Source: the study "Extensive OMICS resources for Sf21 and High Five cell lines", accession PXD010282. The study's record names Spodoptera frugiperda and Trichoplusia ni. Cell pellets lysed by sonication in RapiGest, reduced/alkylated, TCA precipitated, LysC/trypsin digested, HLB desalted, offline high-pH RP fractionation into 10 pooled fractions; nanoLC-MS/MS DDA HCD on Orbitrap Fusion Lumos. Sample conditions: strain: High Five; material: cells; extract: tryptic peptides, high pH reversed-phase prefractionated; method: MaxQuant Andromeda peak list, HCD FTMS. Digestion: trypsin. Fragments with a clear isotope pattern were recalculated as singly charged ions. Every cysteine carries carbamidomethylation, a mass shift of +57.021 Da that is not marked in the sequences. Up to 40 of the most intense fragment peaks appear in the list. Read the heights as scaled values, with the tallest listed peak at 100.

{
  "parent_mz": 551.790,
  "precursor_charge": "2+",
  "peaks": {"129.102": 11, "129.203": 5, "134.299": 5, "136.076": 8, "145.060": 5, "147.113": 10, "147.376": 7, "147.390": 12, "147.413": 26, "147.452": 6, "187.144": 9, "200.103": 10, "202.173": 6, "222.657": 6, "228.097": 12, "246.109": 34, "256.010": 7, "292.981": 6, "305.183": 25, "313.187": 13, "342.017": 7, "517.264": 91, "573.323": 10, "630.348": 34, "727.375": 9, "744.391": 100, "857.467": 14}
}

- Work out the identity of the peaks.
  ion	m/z
y1 +K	147.113
y3 +GT	305.183
y5 +PD	517.264
y6 +L	630.348
y7 +N	744.391
y8 +I	857.467
b2 +SG	145.060
b3 +T	246.109
y1-H2O	129.102
b3-H2O	228.097

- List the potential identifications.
  SGTINLPDGTK, probability 99%